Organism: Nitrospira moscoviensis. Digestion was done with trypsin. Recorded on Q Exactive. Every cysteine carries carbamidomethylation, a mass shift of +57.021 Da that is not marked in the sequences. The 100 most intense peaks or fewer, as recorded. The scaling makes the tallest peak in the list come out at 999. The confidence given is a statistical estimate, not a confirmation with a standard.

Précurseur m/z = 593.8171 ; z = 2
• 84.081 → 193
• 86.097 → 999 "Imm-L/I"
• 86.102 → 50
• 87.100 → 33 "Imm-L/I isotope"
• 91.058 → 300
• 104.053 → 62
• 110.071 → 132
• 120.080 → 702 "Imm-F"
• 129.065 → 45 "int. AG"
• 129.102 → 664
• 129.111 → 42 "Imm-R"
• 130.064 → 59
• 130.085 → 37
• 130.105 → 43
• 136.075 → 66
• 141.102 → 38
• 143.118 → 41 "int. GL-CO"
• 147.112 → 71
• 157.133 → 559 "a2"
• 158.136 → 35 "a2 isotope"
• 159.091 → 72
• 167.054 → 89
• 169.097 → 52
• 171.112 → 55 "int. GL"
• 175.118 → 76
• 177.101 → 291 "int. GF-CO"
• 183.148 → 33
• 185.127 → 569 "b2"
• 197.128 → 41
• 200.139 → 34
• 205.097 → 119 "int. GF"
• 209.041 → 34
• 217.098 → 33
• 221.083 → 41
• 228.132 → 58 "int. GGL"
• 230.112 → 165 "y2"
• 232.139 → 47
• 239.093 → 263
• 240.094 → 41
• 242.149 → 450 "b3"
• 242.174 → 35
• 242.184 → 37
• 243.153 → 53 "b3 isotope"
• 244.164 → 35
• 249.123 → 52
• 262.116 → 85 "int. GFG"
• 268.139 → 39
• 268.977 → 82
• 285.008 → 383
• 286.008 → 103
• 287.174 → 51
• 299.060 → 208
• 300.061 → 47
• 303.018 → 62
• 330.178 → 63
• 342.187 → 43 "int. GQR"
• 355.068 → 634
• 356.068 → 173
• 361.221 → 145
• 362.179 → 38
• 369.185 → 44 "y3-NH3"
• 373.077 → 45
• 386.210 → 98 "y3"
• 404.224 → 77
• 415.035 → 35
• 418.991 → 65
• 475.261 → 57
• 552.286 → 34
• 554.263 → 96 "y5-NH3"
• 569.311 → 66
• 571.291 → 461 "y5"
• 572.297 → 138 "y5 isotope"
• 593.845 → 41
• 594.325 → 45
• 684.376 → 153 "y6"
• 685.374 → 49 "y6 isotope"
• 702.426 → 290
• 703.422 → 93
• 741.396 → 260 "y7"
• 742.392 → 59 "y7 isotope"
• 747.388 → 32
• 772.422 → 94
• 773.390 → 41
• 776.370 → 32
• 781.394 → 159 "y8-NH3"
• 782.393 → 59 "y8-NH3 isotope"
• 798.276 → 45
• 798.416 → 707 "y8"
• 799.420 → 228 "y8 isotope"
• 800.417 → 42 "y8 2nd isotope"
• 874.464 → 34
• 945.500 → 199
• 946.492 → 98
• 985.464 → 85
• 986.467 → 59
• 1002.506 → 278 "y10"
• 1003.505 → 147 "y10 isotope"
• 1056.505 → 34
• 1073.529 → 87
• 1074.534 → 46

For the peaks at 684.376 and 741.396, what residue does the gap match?
Gap: 57.020 | Match: glycine (G) | Residue mass: 57.021

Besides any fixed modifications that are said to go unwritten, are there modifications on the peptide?
No modification to report.

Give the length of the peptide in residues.
Its length is 12 residues.

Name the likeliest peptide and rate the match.
LAGFGGLGQRPN
Assignment confidence: confident, 99%
Competing matches: none in contention

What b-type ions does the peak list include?
b2 and b3.

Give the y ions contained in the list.
y2, y3, y5, y6, y7, y8 and y10.

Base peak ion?
The peak at m/z 86.097 is assigned to Imm-L/I, which represents the immonium ion of leucine or isoleucine.